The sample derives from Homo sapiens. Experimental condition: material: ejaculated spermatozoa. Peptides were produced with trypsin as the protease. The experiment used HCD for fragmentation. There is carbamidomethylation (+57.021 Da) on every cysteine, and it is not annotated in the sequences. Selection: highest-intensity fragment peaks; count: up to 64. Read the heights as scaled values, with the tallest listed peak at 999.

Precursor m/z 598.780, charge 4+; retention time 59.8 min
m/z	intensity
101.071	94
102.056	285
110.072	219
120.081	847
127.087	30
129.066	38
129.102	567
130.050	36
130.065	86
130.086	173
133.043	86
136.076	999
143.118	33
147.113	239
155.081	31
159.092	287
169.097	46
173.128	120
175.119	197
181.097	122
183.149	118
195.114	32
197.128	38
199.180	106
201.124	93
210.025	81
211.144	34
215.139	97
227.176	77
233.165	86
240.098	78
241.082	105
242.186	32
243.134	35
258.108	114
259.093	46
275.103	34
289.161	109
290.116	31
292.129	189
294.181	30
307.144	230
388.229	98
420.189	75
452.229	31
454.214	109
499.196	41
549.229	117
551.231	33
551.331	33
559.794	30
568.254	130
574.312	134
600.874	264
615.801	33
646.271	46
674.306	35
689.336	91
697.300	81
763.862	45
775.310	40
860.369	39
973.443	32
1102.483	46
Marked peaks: 147.113 y1 | 307.144 y2 | 454.214 y3 | 568.254 y4 | 697.300 y5 | 860.369 y6 | 973.443 y7 | 1102.483 y8 | 615.801 y9^2 | 292.129 b2 | 420.189 b3 | 549.229 b4 | 129.102 y1-H2O | 130.086 y1-NH3 | 290.116 y2-NH3 | 551.231 y4-NH3 | 275.103 b2-NH3 | 215.139 int(EL-CO) | 240.098 int(QE-H2O) | 241.082 int(EE-H2O) | 242.186 int(IK) | 243.134 int(EL) | 258.108 int(QE) | 259.093 int(EE) | 101.071 immonium Q | 102.056 immonium E | 120.081 immonium F | 133.043 immonium C(cam) | 136.076 immonium Y
Proposed peptide: YQQELEEEIKELYENFCK (prob. 99%)
Mods: only the fixed ones
Elemental formula: C106H158N24O37S
Matched intensity: 63%
Backbone bonds with an ion: 12 of 17
From protein: Atlastin-3 (ATL3, Q6DD88)
Protein's organism: Homo sapiens
Residues whose order the peaks leave open: Y1-Q2, L5-I9